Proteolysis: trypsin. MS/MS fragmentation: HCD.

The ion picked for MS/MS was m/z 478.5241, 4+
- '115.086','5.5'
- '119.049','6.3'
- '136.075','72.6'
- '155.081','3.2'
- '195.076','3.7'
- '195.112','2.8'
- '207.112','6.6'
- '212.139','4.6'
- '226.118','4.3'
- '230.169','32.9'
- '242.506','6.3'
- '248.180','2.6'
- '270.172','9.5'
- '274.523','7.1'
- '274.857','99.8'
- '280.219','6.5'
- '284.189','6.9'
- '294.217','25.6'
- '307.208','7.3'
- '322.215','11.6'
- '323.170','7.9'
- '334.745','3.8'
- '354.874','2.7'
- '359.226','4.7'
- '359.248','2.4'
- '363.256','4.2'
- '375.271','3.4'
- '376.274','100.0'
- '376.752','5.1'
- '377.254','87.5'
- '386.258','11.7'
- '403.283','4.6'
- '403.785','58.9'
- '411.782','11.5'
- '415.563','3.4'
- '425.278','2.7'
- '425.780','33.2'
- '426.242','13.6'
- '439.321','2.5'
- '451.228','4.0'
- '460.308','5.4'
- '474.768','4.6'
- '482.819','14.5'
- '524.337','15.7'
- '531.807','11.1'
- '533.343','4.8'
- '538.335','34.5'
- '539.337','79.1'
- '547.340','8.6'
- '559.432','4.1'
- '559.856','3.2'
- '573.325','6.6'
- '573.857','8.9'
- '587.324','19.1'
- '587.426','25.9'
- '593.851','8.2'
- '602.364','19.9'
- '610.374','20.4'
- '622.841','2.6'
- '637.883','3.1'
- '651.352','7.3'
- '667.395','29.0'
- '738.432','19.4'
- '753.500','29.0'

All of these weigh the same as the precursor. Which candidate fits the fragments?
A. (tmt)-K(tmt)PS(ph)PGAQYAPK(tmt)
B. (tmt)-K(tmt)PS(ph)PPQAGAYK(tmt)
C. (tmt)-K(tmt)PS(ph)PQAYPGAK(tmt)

The answer is B. Matched ions (b and y): 5 for A, 13 for B and 5 for C.

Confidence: confident
Annotated peaks:
136.075  immonium Y
195.112  PP internal
226.118  PQ internal
230.169  tag ion
270.172  y2(2+)
294.217  b1(2+)
323.170  PPQ internal
359.248  y1-NH3
376.274  y1
377.254  b3-H3PO4(2+)
425.780  b4-H3PO4(2+)
426.242  b3(2+)
451.228  PPQAG internal
474.768  b4(2+)
538.335  b6-H3PO4(2+)
539.337  y2
559.432  a1
573.857  b7-H3PO4(2+)
587.324  b6(2+)
587.426  b1
602.364  b8-H3PO4(2+)
610.374  y3
622.841  b7(2+)
637.883  b9-H3PO4(2+)
651.352  b8(2+)
667.395  y4
738.432  y5
753.500  b3-H3PO4